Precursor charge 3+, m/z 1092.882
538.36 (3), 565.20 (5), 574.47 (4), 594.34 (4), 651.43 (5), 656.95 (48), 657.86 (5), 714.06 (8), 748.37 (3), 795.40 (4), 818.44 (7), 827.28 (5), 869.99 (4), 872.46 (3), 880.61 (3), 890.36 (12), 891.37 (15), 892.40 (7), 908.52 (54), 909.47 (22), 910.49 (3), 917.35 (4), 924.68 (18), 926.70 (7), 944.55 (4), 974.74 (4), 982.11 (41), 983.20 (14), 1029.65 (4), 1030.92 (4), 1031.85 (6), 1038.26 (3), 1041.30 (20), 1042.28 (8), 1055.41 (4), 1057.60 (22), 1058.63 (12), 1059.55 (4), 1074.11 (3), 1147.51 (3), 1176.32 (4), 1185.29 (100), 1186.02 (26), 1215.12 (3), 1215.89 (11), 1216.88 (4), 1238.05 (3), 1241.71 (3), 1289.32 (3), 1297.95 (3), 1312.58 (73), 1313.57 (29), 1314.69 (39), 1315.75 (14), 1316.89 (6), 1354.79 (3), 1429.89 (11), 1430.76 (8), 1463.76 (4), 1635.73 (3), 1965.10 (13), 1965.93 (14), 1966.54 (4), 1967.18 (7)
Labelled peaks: 565.20 [y_5]; 827.28 [y_7]; 1055.41 [y_9]; 1312.58 [y_11]; 656.95 [y_11²⁺]; 1635.73 [y_14]; 818.44 [y_14²⁺]; 924.68 [y_16²⁺]; 982.11 [y_17²⁺]; 1185.29 [y_21²⁺]; 1241.71 [y_22²⁺]; 594.34 [b_7]; 795.40 [b_9]; 908.52 [b_10]; 1215.89 [b_13]; 1314.69 [b_14]; 1429.89 [b_15]; 869.99 [b_18²⁺]; 926.70 [b_19²⁺]; 1965.10 [b_20]; 890.36 [b_10-H2O]; 891.37 [b_10-NH3]; 880.61 [a_10]; 892.40 [b_10-NH3+i]; 909.47 [b_10+i]; 1313.57 [y_11+i]; 1315.75 [b_14+i]; 1430.76 [b_15+i]; 1965.93 [b_20+i]
Best hit: LIAGPAANSLPPIVDPDPLIPC[Carbamidomethyl]DLM[Oxidation]DGRDAF
Confidence in the match: 90%
Mods: carbamidomethylation on C22 and oxidation on M25
Chemical formula: C145H230N36O46S2
Calculated monoisotopic mass: 3275.6206 Da
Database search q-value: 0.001
Species: Homo sapiens
Measured neutral mass: 3275.624 Da
Peptide ends: one end was not made by the enzyme
Order not fixed by the main ion series: L1-A7, N8-S9, P11-I13, P16-D17, P21-C22, D23-L24, M25-D26, G27-F31

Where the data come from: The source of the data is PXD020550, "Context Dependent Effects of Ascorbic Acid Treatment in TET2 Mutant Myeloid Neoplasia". The origin of the sample is Homo sapiens. The proteins had been digested by trypsin. MS2 spectra: CID, acquired on LTQ Orbitrap Elite. Low-resolution MS/MS; allow 0.5 m/z on fragment masses.